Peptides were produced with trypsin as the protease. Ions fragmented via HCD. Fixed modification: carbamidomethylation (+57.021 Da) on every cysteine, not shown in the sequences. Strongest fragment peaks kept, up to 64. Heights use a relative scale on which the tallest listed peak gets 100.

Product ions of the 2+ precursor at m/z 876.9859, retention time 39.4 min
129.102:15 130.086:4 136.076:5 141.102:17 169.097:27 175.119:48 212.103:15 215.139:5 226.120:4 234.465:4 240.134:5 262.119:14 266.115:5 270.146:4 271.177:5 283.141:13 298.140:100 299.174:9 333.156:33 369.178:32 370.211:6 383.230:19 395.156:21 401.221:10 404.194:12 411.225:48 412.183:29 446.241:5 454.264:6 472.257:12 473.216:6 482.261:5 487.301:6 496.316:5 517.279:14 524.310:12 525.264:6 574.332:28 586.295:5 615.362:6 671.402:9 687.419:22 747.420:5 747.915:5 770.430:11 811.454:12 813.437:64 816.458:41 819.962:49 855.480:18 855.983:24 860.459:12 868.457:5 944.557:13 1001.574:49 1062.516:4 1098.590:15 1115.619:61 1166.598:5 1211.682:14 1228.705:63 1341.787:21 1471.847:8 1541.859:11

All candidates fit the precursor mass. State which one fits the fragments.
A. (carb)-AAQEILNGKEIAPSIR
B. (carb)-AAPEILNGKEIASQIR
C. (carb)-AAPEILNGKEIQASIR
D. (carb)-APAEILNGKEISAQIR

D. Matched b and y ions stand at 2 for A, 14 for B, 14 for C and 17 for D.

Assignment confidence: near certain, 99%
Ion assignments:
int PA-CO	141.102
int PA	169.097
y1	175.119
b2	212.103
y2-NH3	271.177
b3	283.141
int PAE	298.140
int PAEI	411.225
b4	412.183
y4	487.301
int PAEIL	524.310
b5	525.264
y5	574.332
y12^2	671.402
y6	687.419
y15-NH3^2	811.454
y7	816.458
y15^2	819.962
y8	944.557
y9	1001.574
y10-NH3	1098.590
y10	1115.619
y11-NH3	1211.682
y11	1228.705
y12	1341.787
y14	1541.859